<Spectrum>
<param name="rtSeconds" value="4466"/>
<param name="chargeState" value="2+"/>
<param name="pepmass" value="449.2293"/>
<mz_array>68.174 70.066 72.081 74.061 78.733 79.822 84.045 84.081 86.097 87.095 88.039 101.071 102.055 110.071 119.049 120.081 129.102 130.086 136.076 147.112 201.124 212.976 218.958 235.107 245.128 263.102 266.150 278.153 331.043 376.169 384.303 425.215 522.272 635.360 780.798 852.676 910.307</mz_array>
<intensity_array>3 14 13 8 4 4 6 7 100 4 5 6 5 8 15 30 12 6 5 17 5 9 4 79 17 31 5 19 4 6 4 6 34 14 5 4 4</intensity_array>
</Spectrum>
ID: DFLPFMK [very high]
PTMs: none
Monoisotopic mass: 896.4466 Da
Error: -2.9 ppm
Intensity explained: 75%
Bond coverage: 4 of 6
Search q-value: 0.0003
Taxon: Bos taurus
Precursor neutral mass: 896.444 Da
Peaks accounted for: y(1) at 147.112 | y(2) at 278.153 | y(4) at 522.272 | y(5) at 635.360 | b(2) at 263.102 | y(1)-H2O at 129.102 | y(1)-NH3 at 130.086 | a(1) at 88.039 | a(2) at 235.107 | int. PF at 245.128 | int. PFM at 376.169 | immonium P at 70.066 | immonium K-NH3 at 84.081 | immonium L/I at 86.097 | immonium F at 120.081

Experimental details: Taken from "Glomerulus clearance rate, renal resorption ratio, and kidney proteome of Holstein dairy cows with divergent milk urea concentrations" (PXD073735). Sample source (organism): Bos taurus. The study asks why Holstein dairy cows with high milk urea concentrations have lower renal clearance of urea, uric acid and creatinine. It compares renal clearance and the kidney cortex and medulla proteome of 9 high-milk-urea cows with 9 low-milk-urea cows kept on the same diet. Recorded for this sample: strain: German Holstein; material: kidney cortex and medulla; medium: total mixed ration, 15% crude protein. The proteins had been digested by trypsin. Run on Q Exactive HF.